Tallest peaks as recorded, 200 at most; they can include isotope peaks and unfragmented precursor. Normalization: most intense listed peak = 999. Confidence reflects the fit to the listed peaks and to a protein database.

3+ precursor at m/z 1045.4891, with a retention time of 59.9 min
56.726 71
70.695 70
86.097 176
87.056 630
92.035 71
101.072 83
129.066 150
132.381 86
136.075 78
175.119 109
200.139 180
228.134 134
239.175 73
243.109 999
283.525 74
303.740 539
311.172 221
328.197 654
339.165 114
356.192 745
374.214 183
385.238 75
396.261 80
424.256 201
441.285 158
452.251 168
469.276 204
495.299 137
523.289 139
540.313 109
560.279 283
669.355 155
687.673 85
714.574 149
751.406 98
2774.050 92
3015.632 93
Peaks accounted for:
86.097 → immonium L/I
87.056 → immonium N
101.072 → a2
129.066 → b2
136.075 → immonium Y
175.119 → y1
200.139 → internal-NI-CO
228.134 → internal-NI
243.109 → b3
328.197 → a4
339.165 → b4-NH3
356.192 → b4
374.214 → y4
441.285 → a5
452.251 → b5-NH3
469.276 → b5
523.289 → b6-NH3
540.313 → b6
560.279 → y6
669.355 → b7
Proposed peptide: GANILAEVVGYGASSDAYHMTSPAPDGEGAAR
Certainty: strong, 90%
Modified residues: none
Formula: C133H204N38O48S
Calculated monoisotopic mass: 3133.4411 Da
Precursor mass error: +1.4 ppm
Intensity explained: 71%
Bonds covered: 9 of 31
Precursor neutral mass: 3133.445 Da
Residues the ladder does not order: G1-A2, V8-D26, G27-E28, G29-A31

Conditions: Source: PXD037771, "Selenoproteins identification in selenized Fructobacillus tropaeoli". Species of origin: Fructobacillus tropaeoli. Conditions of this sample: strain: CRL 2034; material: cell-free extract; medium: MRSf; time: 24 h growth; extract: size-exclusion chromatography selenium peak fraction, trypsin digest. The digestion used trypsin. Mass spectrometer: Q Exactive HF. Fragmentation method: HCD.